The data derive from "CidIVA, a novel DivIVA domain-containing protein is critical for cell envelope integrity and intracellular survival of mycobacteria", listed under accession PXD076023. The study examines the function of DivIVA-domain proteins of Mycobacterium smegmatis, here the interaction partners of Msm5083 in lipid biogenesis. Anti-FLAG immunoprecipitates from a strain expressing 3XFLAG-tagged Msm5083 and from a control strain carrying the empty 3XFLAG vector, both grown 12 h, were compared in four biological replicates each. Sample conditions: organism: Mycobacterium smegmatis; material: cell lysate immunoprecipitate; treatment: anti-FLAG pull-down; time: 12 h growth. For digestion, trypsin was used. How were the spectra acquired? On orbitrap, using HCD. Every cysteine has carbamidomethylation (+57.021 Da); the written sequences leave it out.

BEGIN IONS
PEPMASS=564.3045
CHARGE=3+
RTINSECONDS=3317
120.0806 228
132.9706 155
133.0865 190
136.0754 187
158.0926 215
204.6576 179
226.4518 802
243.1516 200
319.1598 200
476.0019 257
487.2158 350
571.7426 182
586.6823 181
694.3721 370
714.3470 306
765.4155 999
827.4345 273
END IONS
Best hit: NATEAINLVAYVLGDK, 0.90
Mods: none
Chemical formula: C75H123N19O25
Precursor mass error: -1.2 ppm
Matched intensity: 55%
Precursor neutral mass: 1689.892 Da
Matched peaks: y3 at 319.1598; y6 at 694.3721; y7 at 765.4155; b5 at 487.2158; b7 at 714.3470; b8 at 827.4345; a2 at 158.0926; immonium Y at 136.0754